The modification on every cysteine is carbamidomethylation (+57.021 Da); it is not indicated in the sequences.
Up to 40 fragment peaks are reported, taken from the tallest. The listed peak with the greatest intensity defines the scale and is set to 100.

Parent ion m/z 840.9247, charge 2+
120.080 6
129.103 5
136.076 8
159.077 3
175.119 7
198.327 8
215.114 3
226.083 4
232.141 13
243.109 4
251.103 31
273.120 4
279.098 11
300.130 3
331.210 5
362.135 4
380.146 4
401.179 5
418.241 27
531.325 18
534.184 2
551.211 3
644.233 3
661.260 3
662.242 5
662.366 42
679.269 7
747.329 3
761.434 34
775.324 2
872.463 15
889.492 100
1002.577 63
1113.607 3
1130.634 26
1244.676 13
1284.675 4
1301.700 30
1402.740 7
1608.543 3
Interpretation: DYTGNQIQVMLSVGR
Posterior probability: 0.99
PTMs: none | Molecular formula: C71H117N21O24S | Theoretical neutral mass: 1679.8301 Da | Intensity explained: 94% | Backbone bonds with an ion: 13 of 14 | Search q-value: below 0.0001
Ion assignments: 175.119: y(1), 232.141: y(2), 331.210: y(3), 418.241: y(4), 531.325: y(5), 662.366: y(6), 761.434: y(7), 889.492: y(8), 1002.577: y(9), 1130.634: y(10), 1244.676: y(11), 1301.700: y(12), 1402.740: y(13), 279.098: b(2), 380.146: b(3), 551.211: b(5), 679.269: b(6), 215.114: y(2)-NH3, 872.463: y(8)-NH3, 1113.607: y(10)-NH3, 1284.675: y(12)-NH3, 362.135: b(3)-H2O, 534.184: b(5)-NH3, 661.260: b(6)-H2O, 662.242: b(6)-NH3, 775.324: b(7)-NH3, 251.103: a(2), 159.077: internal TG, 243.109: internal NQ, 273.120: internal TGN, 300.130: internal GNQ, 401.179: internal TGNQ, 136.076: Imm-Y

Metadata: Origin (species): Schistosoma mansoni. Adult worms perfused from mice at 45 days, fixed in RNAlater, microdissected; sonicated, RapiGest denaturation, reduction/alkylation, trypsin digestion; nano-LC-MS/MS DDA on Q Exactive HF, Orbitrap Fusion (CID/HCD) or Q Exactive (geLC). Recorded for this sample: material: esophageal fragment; time: adult, 45 days after mouse infection. Cleaved with trypsin.